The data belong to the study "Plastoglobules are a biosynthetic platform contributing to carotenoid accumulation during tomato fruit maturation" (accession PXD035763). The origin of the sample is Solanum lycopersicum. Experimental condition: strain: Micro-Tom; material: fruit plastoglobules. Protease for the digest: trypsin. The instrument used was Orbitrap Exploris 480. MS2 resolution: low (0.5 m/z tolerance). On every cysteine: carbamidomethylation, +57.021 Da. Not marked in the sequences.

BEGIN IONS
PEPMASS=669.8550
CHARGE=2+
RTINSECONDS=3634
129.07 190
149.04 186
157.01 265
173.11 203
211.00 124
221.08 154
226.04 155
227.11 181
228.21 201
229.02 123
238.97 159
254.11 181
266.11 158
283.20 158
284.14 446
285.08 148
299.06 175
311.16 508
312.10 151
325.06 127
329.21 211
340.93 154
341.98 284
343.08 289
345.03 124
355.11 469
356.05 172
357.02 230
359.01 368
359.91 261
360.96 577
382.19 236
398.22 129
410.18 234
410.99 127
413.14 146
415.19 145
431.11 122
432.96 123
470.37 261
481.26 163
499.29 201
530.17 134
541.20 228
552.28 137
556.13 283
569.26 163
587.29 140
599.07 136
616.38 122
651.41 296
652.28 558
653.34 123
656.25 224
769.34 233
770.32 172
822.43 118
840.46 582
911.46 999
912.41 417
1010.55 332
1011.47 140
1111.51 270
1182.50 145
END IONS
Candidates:
1. GVATVAALDADAHK, 99%
Mods: none | Matched intensity: 45% | Backbone bonds with an ion: 10 of 13 | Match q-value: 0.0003 | Observed mass: 1337.695 Da
Assignments:
129.07,a2 or y1-H2O
157.01,b2
228.21,b3
266.11,y2-H2O
284.14,y2
311.16,b4-H2O
329.21,b4
355.11,y3
410.18,b5-H2O
481.26,b6-H2O
499.29,b6
541.20,y5
552.28,b7-H2O
656.25,y6
769.34,y7
840.46,y8
911.46,y9
912.41,y9 13C
1010.55,y10
1011.47,y10 13C
1111.51,y11
1182.50,y12